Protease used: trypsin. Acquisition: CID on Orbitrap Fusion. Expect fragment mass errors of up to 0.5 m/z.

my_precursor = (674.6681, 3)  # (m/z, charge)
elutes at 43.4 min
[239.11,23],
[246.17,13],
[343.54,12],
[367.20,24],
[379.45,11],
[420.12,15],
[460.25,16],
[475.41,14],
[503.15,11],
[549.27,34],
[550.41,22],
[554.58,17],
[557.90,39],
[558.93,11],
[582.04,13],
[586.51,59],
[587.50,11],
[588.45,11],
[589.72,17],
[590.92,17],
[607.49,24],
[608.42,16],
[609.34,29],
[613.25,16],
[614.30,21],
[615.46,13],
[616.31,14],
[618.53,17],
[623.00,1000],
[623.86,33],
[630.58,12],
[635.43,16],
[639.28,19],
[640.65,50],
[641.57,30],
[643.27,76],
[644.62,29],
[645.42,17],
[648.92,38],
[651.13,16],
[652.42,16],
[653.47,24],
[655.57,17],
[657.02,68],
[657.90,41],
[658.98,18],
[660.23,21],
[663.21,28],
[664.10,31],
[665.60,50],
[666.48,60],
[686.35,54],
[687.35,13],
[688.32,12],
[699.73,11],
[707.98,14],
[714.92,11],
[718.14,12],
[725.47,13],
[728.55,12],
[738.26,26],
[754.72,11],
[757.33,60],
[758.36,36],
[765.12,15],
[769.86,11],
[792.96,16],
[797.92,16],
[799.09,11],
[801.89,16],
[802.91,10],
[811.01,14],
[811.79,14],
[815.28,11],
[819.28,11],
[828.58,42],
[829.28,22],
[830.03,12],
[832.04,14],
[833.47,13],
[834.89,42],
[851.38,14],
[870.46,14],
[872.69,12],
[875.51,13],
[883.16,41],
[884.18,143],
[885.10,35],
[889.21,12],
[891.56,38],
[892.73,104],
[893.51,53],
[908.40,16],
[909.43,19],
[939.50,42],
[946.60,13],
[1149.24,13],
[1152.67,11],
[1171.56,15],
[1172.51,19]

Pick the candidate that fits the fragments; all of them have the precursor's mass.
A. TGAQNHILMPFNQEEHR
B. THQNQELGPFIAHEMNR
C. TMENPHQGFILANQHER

Chosen: B (THQNQELGPFIAHEMNR). Matched ions (b and y): 3 for A, 22 for B and 4 for C.

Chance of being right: 99%
Explained peaks:
b_2 239.11
b_3 367.20
y_4 549.27
y_9(2+) 557.90
y_10(2+) 586.51
b_5 609.34
y_5 686.35
y_5 isotope 687.35
b_6 738.26
y_6 757.33
y_6 isotope 758.36
y_14(2+) 828.58
y_15(2+) 892.73